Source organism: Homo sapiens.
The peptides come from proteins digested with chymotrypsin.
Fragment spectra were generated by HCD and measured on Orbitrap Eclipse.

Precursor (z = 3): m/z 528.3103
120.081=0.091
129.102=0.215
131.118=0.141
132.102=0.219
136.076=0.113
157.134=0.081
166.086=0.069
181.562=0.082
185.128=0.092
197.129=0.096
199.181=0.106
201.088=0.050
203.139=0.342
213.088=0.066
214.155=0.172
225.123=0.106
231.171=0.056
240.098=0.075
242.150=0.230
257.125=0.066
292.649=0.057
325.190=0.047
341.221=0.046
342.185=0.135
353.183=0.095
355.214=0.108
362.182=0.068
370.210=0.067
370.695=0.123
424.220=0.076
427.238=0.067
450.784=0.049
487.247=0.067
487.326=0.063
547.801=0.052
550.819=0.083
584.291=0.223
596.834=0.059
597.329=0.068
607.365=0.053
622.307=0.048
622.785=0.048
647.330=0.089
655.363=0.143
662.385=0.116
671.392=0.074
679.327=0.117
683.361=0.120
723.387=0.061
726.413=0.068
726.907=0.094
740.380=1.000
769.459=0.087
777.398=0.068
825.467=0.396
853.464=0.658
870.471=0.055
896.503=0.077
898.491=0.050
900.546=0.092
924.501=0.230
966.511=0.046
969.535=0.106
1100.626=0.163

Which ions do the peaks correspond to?
132.102 = y1, 214.155 = a2, 225.123 = b2-NH3, 231.171 = y2, 242.150 = b2, 341.221 = y3-H2O, 353.183 = b3-NH3, 370.210 = b3, 450.784 = y8^2, 487.326 = y4, 550.819 = y10^2, 607.365 = y11^2, 662.385 = y12-H2O^2, 671.392 = y12^2, 683.361 = b6, 726.413 = b13^2, 726.907 = y13-NH3^2, 740.380 = b7, 900.546 = y8, 1100.626 = y10

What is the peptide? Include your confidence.
IQQIAEGEKVKQVL
Estimated probability: 99%

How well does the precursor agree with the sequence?
m/z (calc) = 528.3103; error = 0.0 ppm.

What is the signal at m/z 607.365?
The peak at m/z 607.365 is y11^2: the last 11 residues (IAEGEKVKQVL), charge 2+.

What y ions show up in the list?
y1, y2, y4, y8, y10, y11 and y12.

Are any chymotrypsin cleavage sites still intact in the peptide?
No missed sites.